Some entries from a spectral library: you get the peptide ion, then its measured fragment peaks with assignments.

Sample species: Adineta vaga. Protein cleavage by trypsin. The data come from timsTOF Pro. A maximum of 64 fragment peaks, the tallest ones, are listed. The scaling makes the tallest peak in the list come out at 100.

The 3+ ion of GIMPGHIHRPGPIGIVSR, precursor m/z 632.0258
277.147 = 5
349.702 = 4
377.231 = 5
423.183 = 7 (internal MPGH)
448.277 = 7 (y9²⁺)
472.244 = 4
480.286 = 10
500.270 = 6 (b9²⁺)
515.223 = 3
526.325 = 8 (y10²⁺)
531.325 = 4 (y5)
531.644 = 83 (y15³⁺)
563.645 = 5
569.653 = 5
575.326 = 22 (y16³⁺)
575.659 = 49
579.285 = 5
590.773 = 4
593.292 = 5 (b6)
594.306 = 8
594.854 = 20 (y11²⁺)
595.356 = 25 (y11²⁺ isotope)
596.301 = 9
599.323 = 6
617.859 = 5
619.318 = 5
620.349 = 4
622.814 = 6
625.998 = 5
634.009 = 13
646.815 = 15
651.393 = 22 (y12²⁺)
652.317 = 24
686.833 = 8
695.081 = 3
706.371 = 4 (b7)
719.923 = 11 (y13²⁺)
739.934 = 4 (y14-NH3²⁺)
743.871 = 15
744.363 = 7
748.434 = 22 (y14²⁺)
788.448 = 8 (y15-NH3²⁺)
796.964 = 100 (y15²⁺)
797.995 = 4
800.882 = 4
805.423 = 4
809.380 = 12
820.435 = 3
834.409 = 6
840.434 = 3
840.925 = 8
841.416 = 3
862.482 = 19 (y16²⁺)
862.983 = 23 (y16²⁺ isotope)
878.516 = 6 (y9-NH3)
890.913 = 10
893.949 = 15
895.535 = 6 (y9)
896.536 = 9
897.466 = 6
897.980 = 6
932.477 = 5
1045.524 = 4
1049.517 = 4
Posterior probability: 0.99